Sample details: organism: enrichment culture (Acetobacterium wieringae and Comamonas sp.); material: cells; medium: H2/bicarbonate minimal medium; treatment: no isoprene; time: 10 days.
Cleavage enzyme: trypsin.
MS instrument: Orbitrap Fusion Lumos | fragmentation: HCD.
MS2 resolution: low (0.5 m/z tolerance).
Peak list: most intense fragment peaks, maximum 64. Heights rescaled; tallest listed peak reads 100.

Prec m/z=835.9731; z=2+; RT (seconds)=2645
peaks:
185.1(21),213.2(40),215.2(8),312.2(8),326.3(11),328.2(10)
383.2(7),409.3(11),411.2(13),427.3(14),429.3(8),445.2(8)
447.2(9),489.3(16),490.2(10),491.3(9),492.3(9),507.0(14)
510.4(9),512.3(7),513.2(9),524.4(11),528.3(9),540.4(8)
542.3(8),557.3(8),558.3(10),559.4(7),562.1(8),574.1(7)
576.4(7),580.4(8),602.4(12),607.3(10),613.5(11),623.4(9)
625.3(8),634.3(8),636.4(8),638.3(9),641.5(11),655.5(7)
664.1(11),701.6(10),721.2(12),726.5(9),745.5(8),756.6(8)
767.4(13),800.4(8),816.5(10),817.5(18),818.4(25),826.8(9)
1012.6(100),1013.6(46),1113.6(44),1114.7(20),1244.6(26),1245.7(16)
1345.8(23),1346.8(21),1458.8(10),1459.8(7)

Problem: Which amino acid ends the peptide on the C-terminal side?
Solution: Lysine, symbol K.

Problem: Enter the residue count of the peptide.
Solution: 15 residues.

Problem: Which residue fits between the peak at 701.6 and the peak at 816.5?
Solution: gap=114.9; residue=aspartate (D); residue mass=115.0

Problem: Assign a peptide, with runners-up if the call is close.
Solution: VLLTMTPVDVINEVK
Probability correct: 99%

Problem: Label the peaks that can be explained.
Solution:
185.1,a2
213.2,b2
326.3,b3
409.3,b4-H2O
427.3,b4
489.3,y4
507.0,y9(2+)
540.4,b5-H2O
557.3,y10(2+)
558.3,b5
602.4,y5
641.5,b6-H2O
701.6,y6
756.6,b7
816.5,y7
826.8,prec-H2O(2+)
1012.6,y9
1013.6,y9+i
1113.6,y10
1114.7,y10+i
1244.6,y11
1245.7,y11+i
1345.8,y12
1346.8,y12+i
1458.8,y13
1459.8,y13+i

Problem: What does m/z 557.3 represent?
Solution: The ion at m/z 557.3 is y10(2+), corresponding to the last 10 residues (TPVDVINEVK), charge 2+.

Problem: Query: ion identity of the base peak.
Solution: The peak at m/z 1012.6 belongs to y9, i.e. the last 9 residues (PVDVINEVK), charge 1+.

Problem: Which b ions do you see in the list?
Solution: b2, b3, b4, b5 and b7.